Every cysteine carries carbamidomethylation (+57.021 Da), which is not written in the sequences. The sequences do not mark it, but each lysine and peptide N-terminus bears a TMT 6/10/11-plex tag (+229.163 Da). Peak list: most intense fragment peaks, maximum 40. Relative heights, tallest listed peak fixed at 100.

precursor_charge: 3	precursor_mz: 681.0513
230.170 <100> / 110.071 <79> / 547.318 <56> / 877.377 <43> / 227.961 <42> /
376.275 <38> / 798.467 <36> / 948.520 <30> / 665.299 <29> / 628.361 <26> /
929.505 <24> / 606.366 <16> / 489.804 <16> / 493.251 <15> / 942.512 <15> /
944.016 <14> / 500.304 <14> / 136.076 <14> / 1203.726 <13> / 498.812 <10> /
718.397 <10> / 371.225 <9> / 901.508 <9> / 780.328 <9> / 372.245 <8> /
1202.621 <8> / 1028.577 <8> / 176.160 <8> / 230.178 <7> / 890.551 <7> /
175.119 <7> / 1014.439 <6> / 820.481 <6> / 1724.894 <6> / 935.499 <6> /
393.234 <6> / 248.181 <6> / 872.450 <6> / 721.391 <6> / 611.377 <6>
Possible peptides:
1. YIKDN[Deamidated]GGIDTEK (prob. 0.99)
Calculated monoisotopic mass: 2040.1348 Da; Mass error: -1.3 ppm; Intensity explained: 38%; Bond coverage: 6 of 11; Precursor neutral mass: 2040.132 Da; Residues the ladder does not order: I2-D4, G6-I8, T10-E11
Assignments:
230.170 <100> tag ion / 110.071 <79> ? / 547.318 <56> b5++ / 877.377 <43> ? / 227.961 <42> ? /
376.275 <38> y1 / 798.467 <36> ? / 948.520 <30> y7 / 665.299 <29> ? / 628.361 <26> ? /
929.505 <24> ? / 606.366 <16> y3 / 489.804 <16> b4++ / 493.251 <15> ? / 942.512 <15> ? /
944.016 <14> ? / 500.304 <14> ? / 136.076 <14> imm(Y) / 1203.726 <13> ? / 498.812 <10> ? /
718.397 <10> b9++ / 371.225 <9> ? / 901.508 <9> ? / 780.328 <9> ? / 372.245 <8> ? /
1202.621 <8> ? / 1028.577 <8> ? / 176.160 <8> ? / 230.178 <7> ? / 890.551 <7> ? /
175.119 <7> ? / 1014.439 <6> ? / 820.481 <6> ? / 1724.894 <6> ? / 935.499 <6> ? /
393.234 <6> b1 / 248.181 <6> ? / 872.450 <6> ? / 721.391 <6> y4 / 611.377 <6> ?

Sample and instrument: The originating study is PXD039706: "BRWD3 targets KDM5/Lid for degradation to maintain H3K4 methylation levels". Taxon: Drosophila melanogaster. Experimental condition: material: embryos; time: 18-24 h after egg laying; extract: anti-HA immunoprecipitation; mixed conditions: BRWD3-HA IP and Oregon-R control IP, 3 replicates each. Enzyme: trypsin. The measurements used Orbitrap Fusion as the mass spectrometer and HCD for fragmentation.